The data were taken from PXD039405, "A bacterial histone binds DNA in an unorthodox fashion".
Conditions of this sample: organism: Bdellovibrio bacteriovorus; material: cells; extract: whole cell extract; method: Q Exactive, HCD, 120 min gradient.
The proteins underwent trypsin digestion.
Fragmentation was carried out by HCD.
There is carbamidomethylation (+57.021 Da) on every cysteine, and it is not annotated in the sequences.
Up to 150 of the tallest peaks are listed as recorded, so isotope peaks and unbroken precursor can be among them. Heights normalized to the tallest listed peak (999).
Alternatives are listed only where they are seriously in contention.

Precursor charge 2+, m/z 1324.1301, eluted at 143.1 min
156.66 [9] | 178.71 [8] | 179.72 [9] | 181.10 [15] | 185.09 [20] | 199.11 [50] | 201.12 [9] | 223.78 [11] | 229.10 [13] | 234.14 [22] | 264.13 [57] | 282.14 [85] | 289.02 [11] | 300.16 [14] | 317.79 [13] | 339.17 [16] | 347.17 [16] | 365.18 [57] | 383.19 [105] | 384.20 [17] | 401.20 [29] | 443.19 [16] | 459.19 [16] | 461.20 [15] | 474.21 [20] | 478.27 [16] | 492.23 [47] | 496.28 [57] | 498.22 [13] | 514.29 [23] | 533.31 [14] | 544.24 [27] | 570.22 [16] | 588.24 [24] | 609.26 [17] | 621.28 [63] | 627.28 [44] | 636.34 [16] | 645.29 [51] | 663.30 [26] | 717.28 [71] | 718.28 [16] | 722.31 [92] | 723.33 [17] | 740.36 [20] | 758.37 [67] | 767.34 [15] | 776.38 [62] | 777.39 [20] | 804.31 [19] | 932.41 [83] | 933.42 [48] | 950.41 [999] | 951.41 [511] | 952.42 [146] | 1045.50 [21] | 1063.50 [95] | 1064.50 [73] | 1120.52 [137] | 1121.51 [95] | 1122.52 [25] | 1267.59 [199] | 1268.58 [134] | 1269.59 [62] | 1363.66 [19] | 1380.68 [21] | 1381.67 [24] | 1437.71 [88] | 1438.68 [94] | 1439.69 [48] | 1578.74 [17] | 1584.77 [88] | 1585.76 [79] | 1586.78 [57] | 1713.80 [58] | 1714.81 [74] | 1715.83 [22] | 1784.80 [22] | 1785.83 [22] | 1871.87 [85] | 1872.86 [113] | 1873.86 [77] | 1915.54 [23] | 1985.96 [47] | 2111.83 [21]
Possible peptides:
1. FDPTTTISAEFGIFGIPMTEEESK	high, 99%
Chemical formula: C119H179N25O41S
Matched intensity: 78%
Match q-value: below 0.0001
Interpreted peaks:
  234.14 y(2) +SK
  492.23 y(4) +EE
  621.28 y(5) +E
  722.31 y(6) +T
  950.41 y(8) +PM
  1120.52 y(10) +GI
  1437.71 y(13) +GIF
  1713.80 y(15) +EF
  1871.87 y(17) +SA
  461.20 b(4)
  663.30 b(6) +TT
  776.38 b(7) +I
  1063.50 b(10) +SAE
  1267.59 b(12) +FG
  1380.68 b(13) +I
  1584.77 b(15) +FG
  474.21 y(4)-H2O
  932.41 y(8)-H2O
  1363.66 y(12)-NH3
  443.19 b(4)-H2O
  544.24 b(5)-H2O
  645.29 b(6)-H2O
  758.37 b(7)-H2O
  1045.50 b(10)-H2O
  181.10 PT-H2O internal
  199.11 PT internal
  201.12 IS internal
  229.10 PM internal
  282.14 PTT-H2O internal
  300.16 PTT internal
  401.20 PTTT internal
  459.19 PMTE internal
  514.29 PTTTI internal
  588.24 PMTEE internal
  717.28 PMTEEE internal
  718.28 PMTEEE internal M+1
  933.42 y(8)-H2O M+1
  951.41 y(8) M+1
  952.42 y(8) M+2
  1064.50 b(10) M+1
  1121.51 y(10) M+1
  1122.52 y(10) M+2
  1585.76 b(15) M+1
  1586.78 b(15) M+2
  1714.81 y(15) M+1
  1872.86 y(17) M+1
  1873.86 y(17) M+2